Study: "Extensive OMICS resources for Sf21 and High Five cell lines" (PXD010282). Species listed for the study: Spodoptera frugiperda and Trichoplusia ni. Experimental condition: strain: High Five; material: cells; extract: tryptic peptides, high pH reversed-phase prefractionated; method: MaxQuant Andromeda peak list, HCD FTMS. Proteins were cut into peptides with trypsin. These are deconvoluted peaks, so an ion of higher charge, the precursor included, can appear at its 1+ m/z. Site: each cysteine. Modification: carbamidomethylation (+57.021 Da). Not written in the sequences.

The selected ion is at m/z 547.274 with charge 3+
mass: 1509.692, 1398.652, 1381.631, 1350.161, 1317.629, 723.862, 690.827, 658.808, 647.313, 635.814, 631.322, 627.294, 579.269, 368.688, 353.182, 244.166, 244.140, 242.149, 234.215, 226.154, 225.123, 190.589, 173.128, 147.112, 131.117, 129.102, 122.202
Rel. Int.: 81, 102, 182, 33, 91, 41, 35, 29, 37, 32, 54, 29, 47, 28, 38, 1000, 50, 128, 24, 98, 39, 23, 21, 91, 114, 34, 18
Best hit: LQQLM[Oxidation]QHNPQMGAK [possible, 60%] / LQQLMQHNPQM[Oxidation]GAK [unlikely, 25%]
Localization is not certain.
Protein match: Transcriptional regulator ATRX homolog isoform X1 (LOC113495805, A0A7E5VQI4); Location: 1956-1969; Organism: Trichoplusia ni; Observed mass: 1638.800 Da
Interpreted peaks (first sequence): y1 = 147.112 | y6 = 631.322 | y10(2+) = 579.269 | y11(2+) = 635.814 | y12 = 1398.652 | b2 = 242.149 | y1-H2O = 129.102 | y11-NH3(2+) = 627.294 | y12-NH3 = 1381.631 | y13-NH3 = 1509.692 | b2-NH3 = 225.123 | b3-NH3 = 353.182